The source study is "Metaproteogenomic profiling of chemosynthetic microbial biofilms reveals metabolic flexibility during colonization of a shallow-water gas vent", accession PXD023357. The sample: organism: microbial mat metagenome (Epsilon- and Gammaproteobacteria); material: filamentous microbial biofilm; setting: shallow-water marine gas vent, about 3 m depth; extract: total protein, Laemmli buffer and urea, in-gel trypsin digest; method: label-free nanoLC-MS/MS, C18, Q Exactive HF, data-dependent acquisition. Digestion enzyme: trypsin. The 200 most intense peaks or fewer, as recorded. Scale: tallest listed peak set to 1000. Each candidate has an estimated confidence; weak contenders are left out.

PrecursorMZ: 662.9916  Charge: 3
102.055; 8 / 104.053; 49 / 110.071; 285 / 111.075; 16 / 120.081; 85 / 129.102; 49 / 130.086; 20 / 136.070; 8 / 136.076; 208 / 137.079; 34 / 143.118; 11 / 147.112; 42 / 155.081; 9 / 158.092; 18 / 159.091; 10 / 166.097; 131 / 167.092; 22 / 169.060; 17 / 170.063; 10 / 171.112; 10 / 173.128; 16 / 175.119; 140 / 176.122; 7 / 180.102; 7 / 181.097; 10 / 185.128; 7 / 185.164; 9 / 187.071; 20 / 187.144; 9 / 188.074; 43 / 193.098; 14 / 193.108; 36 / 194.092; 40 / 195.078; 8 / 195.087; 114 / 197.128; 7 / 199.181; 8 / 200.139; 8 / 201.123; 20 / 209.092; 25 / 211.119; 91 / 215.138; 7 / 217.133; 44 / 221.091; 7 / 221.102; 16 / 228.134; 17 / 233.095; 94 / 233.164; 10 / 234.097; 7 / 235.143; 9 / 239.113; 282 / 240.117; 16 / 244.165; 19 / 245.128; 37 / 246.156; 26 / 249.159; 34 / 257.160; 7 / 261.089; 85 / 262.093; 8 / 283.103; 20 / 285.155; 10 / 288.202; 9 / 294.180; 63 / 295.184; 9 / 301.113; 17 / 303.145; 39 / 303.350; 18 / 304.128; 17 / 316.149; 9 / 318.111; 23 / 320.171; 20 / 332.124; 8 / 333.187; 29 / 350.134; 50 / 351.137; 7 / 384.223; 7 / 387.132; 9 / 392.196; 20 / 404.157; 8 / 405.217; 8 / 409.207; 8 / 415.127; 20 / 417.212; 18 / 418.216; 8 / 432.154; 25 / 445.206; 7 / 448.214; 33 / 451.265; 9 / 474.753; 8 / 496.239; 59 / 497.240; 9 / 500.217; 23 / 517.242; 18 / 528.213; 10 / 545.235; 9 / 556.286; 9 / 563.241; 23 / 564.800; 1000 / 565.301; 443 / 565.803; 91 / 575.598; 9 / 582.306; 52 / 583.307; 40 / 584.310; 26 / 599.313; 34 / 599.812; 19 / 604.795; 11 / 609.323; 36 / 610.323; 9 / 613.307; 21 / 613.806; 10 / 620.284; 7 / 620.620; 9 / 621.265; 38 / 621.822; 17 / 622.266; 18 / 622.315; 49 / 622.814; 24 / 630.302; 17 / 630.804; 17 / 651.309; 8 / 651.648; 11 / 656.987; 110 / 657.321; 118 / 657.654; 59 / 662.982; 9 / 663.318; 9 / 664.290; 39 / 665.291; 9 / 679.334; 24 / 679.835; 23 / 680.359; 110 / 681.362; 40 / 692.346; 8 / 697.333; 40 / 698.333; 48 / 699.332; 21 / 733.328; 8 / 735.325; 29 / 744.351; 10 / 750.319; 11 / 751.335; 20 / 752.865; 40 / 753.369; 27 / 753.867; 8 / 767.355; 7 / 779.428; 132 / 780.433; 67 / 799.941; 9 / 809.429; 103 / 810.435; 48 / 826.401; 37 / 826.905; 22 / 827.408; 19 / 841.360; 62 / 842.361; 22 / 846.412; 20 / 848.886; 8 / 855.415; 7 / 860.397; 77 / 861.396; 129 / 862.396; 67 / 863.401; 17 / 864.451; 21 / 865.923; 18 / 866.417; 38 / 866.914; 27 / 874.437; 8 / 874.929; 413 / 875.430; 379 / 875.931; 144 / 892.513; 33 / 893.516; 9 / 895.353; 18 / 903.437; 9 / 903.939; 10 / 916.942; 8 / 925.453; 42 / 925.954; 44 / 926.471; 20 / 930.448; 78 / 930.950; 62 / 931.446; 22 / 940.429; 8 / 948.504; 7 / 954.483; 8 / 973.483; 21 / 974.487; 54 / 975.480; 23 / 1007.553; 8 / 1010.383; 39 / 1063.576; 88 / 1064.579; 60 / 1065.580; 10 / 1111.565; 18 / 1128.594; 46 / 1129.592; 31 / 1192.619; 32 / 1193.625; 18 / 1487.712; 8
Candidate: HTPFFDNYRPQFYVR
Estimated probability: 99%
PTMs: none
Chemical formula: C95H127N25O23
Precursor mass error: -0.3 ppm
Share of listed intensity explained: 57%
Bonds covered: 9 of 14
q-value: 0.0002
Order not fixed by the main ion series: Y8-R9, P10-V14
Marked peaks: immonium H (110.071) | immonium H isotope (111.075) | immonium F (120.081) | immonium Y (136.076) | immonium Y isotope (137.079) | y1-NH3 (158.092) | y1 (175.119) | y1 isotope (176.122) | a2 (211.119) | int. PF-CO (217.133) | b2-H2O (221.102) | b2 (239.113) | b2 isotope (240.117) | int. PF (245.128) | y2-NH3 (257.160) | int. YR (320.171) | int. PFF (392.196) | y6++ (405.217) | y7-NH3++ (474.753) | y8-NH3++ (556.286) | y8++ (564.800) | y8++ isotope (565.301) | y8++ 2nd isotope (565.803) | y9-NH3++ (613.307) | y9-NH3++ isotope (613.806) | int. PFFDN (621.265) | y9++ (621.822) | int. PFFDN isotope (622.266) | b5 (630.302) | precursor-H2O+++ (656.987) | precursor-H2O+++ isotope (657.321) | precursor-H2O+++ 2nd isotope (657.654) | y10++ (679.334) | y10++ isotope (679.835) | y11-NH3++ (744.351) | y11++ (752.865) | y11++ isotope (753.369) | y11++ 2nd isotope (753.867) | y6 (809.429) | y6 isotope (810.435) | y12++ (826.401) | y12++ isotope (826.905) | y12++ 2nd isotope (827.408) | b7-H2O (841.360) | b7-H2O isotope (842.361) | b13-NH3++ (848.886) | y13-H2O++ (865.923) | y13-NH3++ (866.417) | y13-NH3++ isotope (866.914) | y13++ (874.929) | y13++ isotope (875.430) | y13++ 2nd isotope (875.931) | y14-NH3++ (916.942) | y14++ (925.453) | y14++ isotope (925.954) | y7-NH3 (948.504) | y8-NH3 (1111.565) | y8 (1128.594) | y8 isotope (1129.592) | y11-NH3 (1487.712)